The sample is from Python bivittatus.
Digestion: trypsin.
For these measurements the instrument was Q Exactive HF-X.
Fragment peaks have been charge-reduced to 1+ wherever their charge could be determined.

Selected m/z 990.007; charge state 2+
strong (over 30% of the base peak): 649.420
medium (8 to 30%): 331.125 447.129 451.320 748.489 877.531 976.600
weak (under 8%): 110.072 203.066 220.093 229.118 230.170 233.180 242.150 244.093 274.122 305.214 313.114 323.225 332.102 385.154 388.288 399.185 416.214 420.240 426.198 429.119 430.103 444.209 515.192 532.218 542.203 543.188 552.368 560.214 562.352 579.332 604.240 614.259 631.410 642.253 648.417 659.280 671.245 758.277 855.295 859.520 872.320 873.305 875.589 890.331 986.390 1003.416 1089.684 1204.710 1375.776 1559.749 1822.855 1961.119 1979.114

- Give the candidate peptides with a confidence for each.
  SDQLC[Carbamidomethyl]GNDIVEVPTK[TMTpro] - confident

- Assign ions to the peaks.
  y3 (649.420); y4 (748.489); y1 (451.320); y6 (976.600); y5 (877.531); b3 (331.125); int C[Carbamidomethyl]GND (447.129); b4 (444.209); y2 (552.368); y5-H2O (859.520); b8 (890.331); b8-NH3 (873.305); y3-H2O (631.410); y7 (1089.684); tag ion (305.214); b5 (604.240); int C[Carbamidomethyl]GN (332.102); b2 (203.066); b9-NH3 (986.390); int LC[Carbamidomethyl] (274.122); b4-H2O (426.198); y8 (1204.710); a4 (416.214); int DQ (244.093); b9 (1003.416); y10 (1375.776); b8-H2O (872.320); int DI (229.118); b3-H2O (313.114); b7-NH3 (758.277); int QL (242.150)

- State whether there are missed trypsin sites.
  Missed cleavages: none.

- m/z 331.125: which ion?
  Identity of m/z 331.125: b3 - the first 3 residues (SDQ), charge 1+.